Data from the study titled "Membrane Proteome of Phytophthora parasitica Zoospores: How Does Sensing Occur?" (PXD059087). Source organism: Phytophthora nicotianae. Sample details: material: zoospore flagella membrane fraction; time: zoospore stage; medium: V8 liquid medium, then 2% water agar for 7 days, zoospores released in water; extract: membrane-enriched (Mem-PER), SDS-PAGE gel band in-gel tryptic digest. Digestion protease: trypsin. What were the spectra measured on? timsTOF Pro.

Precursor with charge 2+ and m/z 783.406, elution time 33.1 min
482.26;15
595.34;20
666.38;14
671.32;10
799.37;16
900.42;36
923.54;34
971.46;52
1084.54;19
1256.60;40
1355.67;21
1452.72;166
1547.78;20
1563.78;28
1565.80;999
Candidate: LPVGDLATQYFADR
Assignment confidence: almost certain
Other candidates: none
Monoisotopic mass: 1564.7886 Da; Share of listed intensity explained: 95%; Bond coverage: 8 of 13; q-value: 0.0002; Order not fixed by the main ion series: G4-D5, Y10-R14
Peak identities: 482.26 (b5), 595.34 (b6), 666.38 (b7), 671.32 (y5), 799.37 (y6), 900.42 (y7), 971.46 (y8), 1084.54 (y9), 1256.60 (y11), 1355.67 (y12), 1452.72 (y13), 1565.80 (precursor)